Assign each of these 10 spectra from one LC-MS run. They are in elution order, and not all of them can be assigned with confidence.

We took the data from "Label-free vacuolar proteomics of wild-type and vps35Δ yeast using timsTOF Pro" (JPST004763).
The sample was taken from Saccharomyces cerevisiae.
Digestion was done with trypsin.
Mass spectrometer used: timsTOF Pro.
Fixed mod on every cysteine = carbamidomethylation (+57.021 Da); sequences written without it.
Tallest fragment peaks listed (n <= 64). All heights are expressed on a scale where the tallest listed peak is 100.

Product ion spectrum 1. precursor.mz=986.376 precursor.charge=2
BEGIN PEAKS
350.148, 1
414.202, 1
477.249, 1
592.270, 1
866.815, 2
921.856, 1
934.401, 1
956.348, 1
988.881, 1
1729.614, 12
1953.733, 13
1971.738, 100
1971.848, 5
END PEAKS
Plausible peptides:
1. ELPHDDNDDEDANDDSR - 0.90
Peak annotations: 477.249 -> b(4), 592.270 -> b(5), 921.856 -> y(16)++, 1729.614 -> y(15), 1971.738 -> parent

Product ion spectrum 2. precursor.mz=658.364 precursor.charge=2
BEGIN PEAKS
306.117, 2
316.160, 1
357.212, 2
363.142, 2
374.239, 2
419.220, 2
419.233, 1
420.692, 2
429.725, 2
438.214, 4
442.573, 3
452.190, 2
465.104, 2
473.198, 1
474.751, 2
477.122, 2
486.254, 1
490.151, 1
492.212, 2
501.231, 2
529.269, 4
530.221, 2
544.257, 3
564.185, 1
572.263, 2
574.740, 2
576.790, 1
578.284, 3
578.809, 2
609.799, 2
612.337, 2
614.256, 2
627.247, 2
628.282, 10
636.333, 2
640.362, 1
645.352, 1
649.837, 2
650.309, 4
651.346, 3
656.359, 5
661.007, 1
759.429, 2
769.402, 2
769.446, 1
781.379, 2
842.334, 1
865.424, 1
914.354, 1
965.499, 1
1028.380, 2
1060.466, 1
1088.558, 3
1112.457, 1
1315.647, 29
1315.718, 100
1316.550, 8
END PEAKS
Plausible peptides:
1. KVEEAVLQSQGK - 0.90
Peak annotations: 357.212 -> b(3), 419.220 -> y(4), 486.254 -> b(4), 529.269 -> y(5)-H2O, 576.790 -> b(11)-NH3++, 656.359 -> b(6), 759.429 -> y(7), 769.446 -> b(7), 1088.558 -> y(10), 1315.718 -> parent

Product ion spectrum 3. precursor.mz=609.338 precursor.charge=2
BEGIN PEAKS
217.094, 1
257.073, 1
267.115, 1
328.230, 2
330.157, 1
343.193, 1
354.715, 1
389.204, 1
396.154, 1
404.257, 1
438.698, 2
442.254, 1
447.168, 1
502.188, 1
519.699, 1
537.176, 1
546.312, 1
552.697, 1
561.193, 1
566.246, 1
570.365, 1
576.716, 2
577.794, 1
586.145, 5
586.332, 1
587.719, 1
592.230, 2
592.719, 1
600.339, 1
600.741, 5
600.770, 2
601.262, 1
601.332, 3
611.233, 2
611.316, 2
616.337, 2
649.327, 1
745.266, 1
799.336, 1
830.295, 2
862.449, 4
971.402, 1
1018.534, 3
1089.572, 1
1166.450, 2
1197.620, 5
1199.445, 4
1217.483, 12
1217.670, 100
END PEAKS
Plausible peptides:
1. KAGVTIEDVSAK - 0.90
Peak annotations: 404.257 -> y(4), 570.365 -> b(6), 600.339 -> parent-H2O++, 862.449 -> y(8), 1018.534 -> y(10), 1089.572 -> y(11), 1217.670 -> parent

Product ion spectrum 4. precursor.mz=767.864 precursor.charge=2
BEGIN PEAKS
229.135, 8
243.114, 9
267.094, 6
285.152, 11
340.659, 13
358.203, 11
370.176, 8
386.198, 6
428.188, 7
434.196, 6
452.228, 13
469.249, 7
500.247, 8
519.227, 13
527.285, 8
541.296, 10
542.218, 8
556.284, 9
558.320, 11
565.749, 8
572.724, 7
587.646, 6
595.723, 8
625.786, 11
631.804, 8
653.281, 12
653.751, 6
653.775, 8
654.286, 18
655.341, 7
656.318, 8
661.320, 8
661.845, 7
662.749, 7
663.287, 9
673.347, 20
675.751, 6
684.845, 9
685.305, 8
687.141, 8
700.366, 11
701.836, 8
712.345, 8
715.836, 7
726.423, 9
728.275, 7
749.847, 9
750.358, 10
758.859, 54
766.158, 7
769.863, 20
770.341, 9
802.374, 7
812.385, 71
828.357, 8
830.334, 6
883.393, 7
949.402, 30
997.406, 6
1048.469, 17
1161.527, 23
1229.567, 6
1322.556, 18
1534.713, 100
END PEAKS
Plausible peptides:
1. NLGTTVSVEDEENK - 0.90
Peak annotations: 285.152 -> b(3), 358.203 -> a(4), 386.198 -> b(4), 625.786 -> y(11)++, 654.286 -> y(12)++, 655.341 -> b(7)-H2O, 656.318 -> b(7)-NH3, 673.347 -> b(7), 701.836 -> y(13)-H2O++, 758.859 -> parent-H2O++, 949.402 -> y(8), 1048.469 -> y(9), 1534.713 -> parent

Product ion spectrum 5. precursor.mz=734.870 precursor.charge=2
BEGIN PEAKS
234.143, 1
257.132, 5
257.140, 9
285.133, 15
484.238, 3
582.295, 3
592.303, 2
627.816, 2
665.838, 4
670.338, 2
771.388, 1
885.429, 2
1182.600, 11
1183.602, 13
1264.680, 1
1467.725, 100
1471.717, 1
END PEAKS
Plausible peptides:
1. [-17.0265]-QFIEAQLATYSSK - 0.60
Peak annotations: 234.143 -> y(2), 484.238 -> y(4), 670.338 -> y(12)-H2O++

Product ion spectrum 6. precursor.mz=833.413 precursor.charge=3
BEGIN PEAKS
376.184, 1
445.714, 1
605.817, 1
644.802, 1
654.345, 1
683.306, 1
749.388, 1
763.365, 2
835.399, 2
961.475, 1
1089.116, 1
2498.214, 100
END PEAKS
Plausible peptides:
1. HNAPVNEVVIHPNQGELISCDR - 0.60
Peak annotations: 605.817 -> b(11)++, 644.802 -> y(11)++, 654.345 -> b(12)++, 763.365 -> y(6), 2498.214 -> parent

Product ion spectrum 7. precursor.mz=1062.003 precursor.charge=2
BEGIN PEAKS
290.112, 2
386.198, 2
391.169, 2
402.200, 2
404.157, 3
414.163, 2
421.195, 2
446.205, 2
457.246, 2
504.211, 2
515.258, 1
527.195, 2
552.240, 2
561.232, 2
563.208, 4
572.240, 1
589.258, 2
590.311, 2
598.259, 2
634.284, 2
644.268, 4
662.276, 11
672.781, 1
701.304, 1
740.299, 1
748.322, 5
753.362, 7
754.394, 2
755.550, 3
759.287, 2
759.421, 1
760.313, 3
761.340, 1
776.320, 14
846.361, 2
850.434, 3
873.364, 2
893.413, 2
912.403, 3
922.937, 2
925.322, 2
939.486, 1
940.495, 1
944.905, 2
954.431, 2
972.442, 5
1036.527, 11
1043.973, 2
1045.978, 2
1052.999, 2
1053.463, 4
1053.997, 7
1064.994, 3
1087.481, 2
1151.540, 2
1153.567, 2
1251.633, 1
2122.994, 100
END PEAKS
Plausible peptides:
1. GMTGTDVNPVDPSVYTSTGPK - 0.90
Peak annotations: 290.112 -> b(3), 563.208 -> b(6), 590.311 -> y(6), 634.284 -> a(7), 644.268 -> b(7)-H2O, 662.276 -> b(7), 748.322 -> a(8), 753.362 -> y(7), 759.287 -> b(8)-NH3, 776.320 -> b(8), 873.364 -> b(9), 939.486 -> y(9), 940.495 -> y(9) M+1, 954.431 -> b(10)-H2O, 972.442 -> b(10), 1036.527 -> y(10), 1052.999 -> parent-H2O++, 1087.481 -> b(11), 1151.540 -> y(11), 2122.994 -> parent

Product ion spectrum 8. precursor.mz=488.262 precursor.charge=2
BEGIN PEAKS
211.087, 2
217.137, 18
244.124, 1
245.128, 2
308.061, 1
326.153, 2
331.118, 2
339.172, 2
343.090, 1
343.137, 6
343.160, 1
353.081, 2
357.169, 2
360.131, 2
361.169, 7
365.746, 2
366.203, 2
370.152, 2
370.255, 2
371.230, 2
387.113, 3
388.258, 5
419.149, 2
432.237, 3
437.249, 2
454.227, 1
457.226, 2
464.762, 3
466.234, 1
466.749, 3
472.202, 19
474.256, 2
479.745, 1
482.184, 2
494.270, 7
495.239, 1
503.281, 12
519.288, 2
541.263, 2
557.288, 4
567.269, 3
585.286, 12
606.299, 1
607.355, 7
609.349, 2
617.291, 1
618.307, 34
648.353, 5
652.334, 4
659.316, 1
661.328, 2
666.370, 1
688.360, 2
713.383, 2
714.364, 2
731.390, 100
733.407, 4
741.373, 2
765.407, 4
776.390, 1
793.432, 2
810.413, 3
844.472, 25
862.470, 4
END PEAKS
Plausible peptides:
1. MLLDDQLK - 0.99
Peak annotations: 217.137 -> a(2), 245.128 -> b(2), 366.203 -> y(6)++, 371.230 -> y(3)-NH3, 388.258 -> y(3), 457.226 -> internal LLDD, 472.202 -> internal LDDQ, 479.745 -> parent-NH3++, 503.281 -> y(4), 618.307 -> y(5), 713.383 -> y(6)-H2O, 714.364 -> y(6)-NH3, 731.390 -> y(6), 844.472 -> y(7)

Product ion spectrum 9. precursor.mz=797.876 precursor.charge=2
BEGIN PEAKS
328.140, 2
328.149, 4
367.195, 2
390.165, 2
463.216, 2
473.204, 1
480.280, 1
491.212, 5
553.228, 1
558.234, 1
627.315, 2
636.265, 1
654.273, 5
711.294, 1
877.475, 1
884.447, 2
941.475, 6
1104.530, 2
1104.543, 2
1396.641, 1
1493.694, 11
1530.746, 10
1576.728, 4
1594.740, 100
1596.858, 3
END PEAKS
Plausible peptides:
1. TPEYYGSGLM[+15.9949]LYGK - 0.99
Peak annotations: 328.149 -> b(3), 367.195 -> y(3), 390.165 -> internal PEY, 463.216 -> a(4), 473.204 -> b(4)-H2O, 480.280 -> y(4), 491.212 -> b(4), 553.228 -> internal PEYY, 627.315 -> y(5), 636.265 -> b(5)-H2O, 654.273 -> b(5), 711.294 -> b(6), 877.475 -> y(9)-CH4SO, 884.447 -> y(8), 941.475 -> y(9), 1104.543 -> y(10), 1396.641 -> y(12), 1493.694 -> y(13), 1594.740 -> parent

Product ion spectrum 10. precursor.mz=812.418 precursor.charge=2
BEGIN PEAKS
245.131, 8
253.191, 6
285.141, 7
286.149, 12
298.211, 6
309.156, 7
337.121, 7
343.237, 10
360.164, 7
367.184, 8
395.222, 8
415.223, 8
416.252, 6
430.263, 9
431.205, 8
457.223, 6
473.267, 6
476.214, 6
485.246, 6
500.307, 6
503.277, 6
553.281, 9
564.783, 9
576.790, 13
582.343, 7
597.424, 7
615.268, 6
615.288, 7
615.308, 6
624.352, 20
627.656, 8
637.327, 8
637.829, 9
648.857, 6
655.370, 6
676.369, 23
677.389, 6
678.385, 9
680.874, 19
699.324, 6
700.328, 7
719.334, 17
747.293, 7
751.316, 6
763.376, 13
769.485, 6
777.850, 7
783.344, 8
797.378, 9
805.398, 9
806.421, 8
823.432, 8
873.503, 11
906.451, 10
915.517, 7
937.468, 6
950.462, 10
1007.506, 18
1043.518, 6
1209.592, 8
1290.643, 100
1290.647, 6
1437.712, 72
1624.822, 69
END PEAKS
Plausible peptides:
1. VSFPWTTEPYLQR - 0.90
Peak annotations: 286.149 -> y(2)-NH3, 416.252 -> y(3), 637.327 -> y(10)-NH3++, 637.829 -> y(10)-NH3++ M+1, 676.369 -> y(5), 700.328 -> b(6)-H2O, 805.398 -> y(6), 906.451 -> y(7), 1007.506 -> y(8), 1290.647 -> y(10), 1437.712 -> y(11)